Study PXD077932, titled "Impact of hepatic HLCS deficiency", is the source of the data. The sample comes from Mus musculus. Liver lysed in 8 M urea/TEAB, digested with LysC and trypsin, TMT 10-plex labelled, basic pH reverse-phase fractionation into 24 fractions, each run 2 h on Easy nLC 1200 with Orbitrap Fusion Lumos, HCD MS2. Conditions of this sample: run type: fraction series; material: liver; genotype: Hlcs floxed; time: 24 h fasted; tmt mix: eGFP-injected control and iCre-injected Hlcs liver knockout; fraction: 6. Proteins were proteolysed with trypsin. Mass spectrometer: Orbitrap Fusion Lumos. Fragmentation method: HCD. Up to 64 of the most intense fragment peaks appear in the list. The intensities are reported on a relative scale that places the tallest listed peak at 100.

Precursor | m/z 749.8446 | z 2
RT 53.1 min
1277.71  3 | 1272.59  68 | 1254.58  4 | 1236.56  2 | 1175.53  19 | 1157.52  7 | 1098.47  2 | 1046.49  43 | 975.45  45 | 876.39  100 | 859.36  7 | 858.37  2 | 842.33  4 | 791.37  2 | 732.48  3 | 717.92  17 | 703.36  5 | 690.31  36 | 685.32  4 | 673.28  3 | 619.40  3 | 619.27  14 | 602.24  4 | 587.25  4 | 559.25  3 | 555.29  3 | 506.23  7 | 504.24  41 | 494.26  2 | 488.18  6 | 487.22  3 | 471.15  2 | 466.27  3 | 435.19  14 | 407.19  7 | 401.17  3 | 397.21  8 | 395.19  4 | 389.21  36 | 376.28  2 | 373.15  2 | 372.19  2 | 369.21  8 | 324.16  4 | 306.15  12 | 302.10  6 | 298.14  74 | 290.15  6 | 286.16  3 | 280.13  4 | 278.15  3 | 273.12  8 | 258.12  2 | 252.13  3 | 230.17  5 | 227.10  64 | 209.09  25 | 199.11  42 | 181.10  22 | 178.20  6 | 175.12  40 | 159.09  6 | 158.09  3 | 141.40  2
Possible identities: {"EPPEAVWADDVDR": "99%"}
Precursor error: +0.7 ppm
Share of listed intensity explained: 88%
Protein match: Pyruvate kinase PKLR (Pklr, P53657)
Protein's organism: Mus musculus
Residues the ladder does not order: none
Assignments: 876.39 = y7 | 298.14 = internal PEA | 1272.59 = y11 | 227.10 = b2 | 975.45 = y8 | 1046.49 = y9 | 199.11 = a2 | 504.24 = y4 | 175.12 = y1 | 389.21 = y3 | 690.31 = y6 | 209.09 = b2-H2O | 1175.53 = y10 | 619.27 = y5 | 435.19 = b4-H2O | 306.15 = b3-H2O | 397.21 = internal PEAV | 273.12 = y2-NH3 | 859.36 = y7-NH3 | 1157.52 = y10-H2O | 506.23 = b5-H2O | 159.09 = W immonium | 290.15 = y2 | 488.18 = internal WADD | 302.10 = internal ADD | 395.19 = internal PPEA | 685.32 = y12++ | 324.16 = b3 | 1254.58 = y11-H2O | 602.24 = y5-NH3 | 280.13 = internal PEA-H2O | 487.22 = y4-NH3 | 286.16 = internal VW | 158.09 = y1-NH3 | 673.28 = y6-NH3 | 401.17 = internal ADDV | 372.19 = y3-NH3 | 258.12 = internal WA | 494.26 = internal PPEAV | 791.37 = b7-H2O | 858.37 = y7-H2O | 373.15 = internal WAD